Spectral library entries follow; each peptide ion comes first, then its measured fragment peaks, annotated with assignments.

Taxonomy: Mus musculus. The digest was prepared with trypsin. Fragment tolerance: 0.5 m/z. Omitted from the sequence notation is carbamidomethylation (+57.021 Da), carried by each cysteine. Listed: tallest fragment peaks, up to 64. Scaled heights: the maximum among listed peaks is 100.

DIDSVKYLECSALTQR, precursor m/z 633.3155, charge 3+
<peak mz="141.05" i="4"/>; <peak mz="147.03" i="2"/>; <peak mz="156.09" i="4"/>; <peak mz="157.08" i="3"/>
<peak mz="175.13" i="7"/> y1; <peak mz="183.15" i="4"/>; <peak mz="185.06" i="2"/>; <peak mz="187.05" i="3"/>
<peak mz="197.09" i="3"/>; <peak mz="201.13" i="100"/> a2; <peak mz="202.06" i="9"/>; <peak mz="202.90" i="5"/>
<peak mz="212.22" i="2"/>; <peak mz="228.09" i="3"/>; <peak mz="229.05" i="13"/> b2; <peak mz="230.13" i="6"/>
<peak mz="243.13" i="3"/>; <peak mz="284.05" i="3"/>; <peak mz="303.18" i="4"/> y2; <peak mz="319.04" i="3"/>
<peak mz="344.17" i="7"/> b3; <peak mz="355.25" i="2"/>; <peak mz="390.15" i="3"/>; <peak mz="404.21" i="16"/> y3
<peak mz="405.31" i="6"/> y3 isotope; <peak mz="406.28" i="2"/>; <peak mz="413.09" i="4"/> b4-H2O; <peak mz="431.06" i="3"/> b4
<peak mz="489.23" i="3"/>; <peak mz="517.16" i="18"/> y4; <peak mz="517.52" i="3"/>; <peak mz="518.28" i="4"/>
<peak mz="534.28" i="3"/>; <peak mz="576.14" i="4"/>; <peak mz="588.38" i="10"/> y5; <peak mz="589.21" i="5"/> y5 isotope
<peak mz="593.35" i="3"/>; <peak mz="657.36" i="3"/> y6-H2O; <peak mz="658.35" i="3"/>; <peak mz="663.00" i="2"/>
<peak mz="664.22" i="3"/>; <peak mz="675.41" i="22"/> y6; <peak mz="676.36" i="12"/> y6 isotope; <peak mz="684.84" i="3"/> y11++
<peak mz="685.38" i="5"/>; <peak mz="706.36" i="2"/>; <peak mz="754.32" i="2"/>; <peak mz="821.42" i="7"/> b7
<peak mz="822.44" i="3"/> b7 isotope; <peak mz="835.36" i="17"/> y7 or y14++; <peak mz="835.78" i="6"/>; <peak mz="836.43" i="12"/>
<peak mz="837.37" i="3"/>; <peak mz="934.45" i="3"/> b8; <peak mz="935.50" i="3"/>; <peak mz="964.38" i="12"/> y8
<peak mz="965.30" i="4"/> y8 isotope; <peak mz="966.35" i="2"/>; <peak mz="1077.56" i="10"/> y9; <peak mz="1078.53" i="8"/> y9 isotope
<peak mz="1240.65" i="20"/> y10; <peak mz="1241.58" i="12"/> y10 isotope; <peak mz="1242.59" i="4"/>; <peak mz="1369.61" i="3"/>
ID confidence: firm

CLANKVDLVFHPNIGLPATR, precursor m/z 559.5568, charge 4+
<peak mz="143.21" i="8"/>; <peak mz="147.04" i="10"/>; <peak mz="155.05" i="10"/>; <peak mz="157.07" i="8"/> y1-H2O
<peak mz="169.11" i="7"/>; <peak mz="175.11" i="17"/> y1; <peak mz="183.12" i="10"/>; <peak mz="185.16" i="12"/>
<peak mz="201.10" i="7"/>; <peak mz="212.12" i="21"/>; <peak mz="222.57" i="29"/> y4++; <peak mz="223.05" i="10"/>
<peak mz="226.09" i="21"/>; <peak mz="229.14" i="16"/>; <peak mz="243.09" i="8"/>; <peak mz="246.10" i="77"/> a2
<peak mz="247.22" i="10"/>; <peak mz="259.09" i="8"/> y2-NH3; <peak mz="274.08" i="11"/> b2; <peak mz="276.20" i="7"/> y2
<peak mz="285.17" i="9"/>; <peak mz="297.14" i="13"/>; <peak mz="314.08" i="13"/>; <peak mz="325.28" i="7"/>
<peak mz="328.12" i="12"/>; <peak mz="329.11" i="8"/>; <peak mz="331.05" i="9"/>; <peak mz="345.11" i="8"/> b3
<peak mz="347.13" i="22"/> y3; <peak mz="348.26" i="8"/>; <peak mz="382.18" i="13"/>; <peak mz="385.27" i="10"/>
<peak mz="401.14" i="10"/> b7++; <peak mz="427.21" i="14"/> y4-NH3; <peak mz="443.89" i="9"/>; <peak mz="444.29" i="100"/> y4
<peak mz="445.23" i="26"/> y4 isotope; <peak mz="470.18" i="12"/>; <peak mz="529.24" i="11"/>; <peak mz="538.20" i="8"/> y10++
<peak mz="570.28" i="7"/> b5-NH3; <peak mz="587.17" i="8"/>; <peak mz="593.22" i="9"/>; <peak mz="612.27" i="9"/> y11++
<peak mz="614.34" i="28"/> y6; <peak mz="615.22" i="9"/> y6 isotope; <peak mz="632.01" i="9"/>; <peak mz="650.14" i="7"/>
<peak mz="718.40" i="7"/> y13++; <peak mz="746.47" i="7"/>; <peak mz="775.36" i="14"/> y14++; <peak mz="775.93" i="8"/>
<peak mz="776.45" i="18"/>; <peak mz="825.35" i="20"/>; <peak mz="825.88" i="10"/>; <peak mz="831.46" i="7"/>
<peak mz="839.66" i="10"/>; <peak mz="841.42" i="12"/> y8; <peak mz="841.78" i="9"/>; <peak mz="842.44" i="7"/>
<peak mz="889.37" i="12"/>; <peak mz="921.54" i="8"/> y9-NH3; <peak mz="938.52" i="53"/> y9; <peak mz="939.56" i="36"/> y9 isotope
ID confidence: firm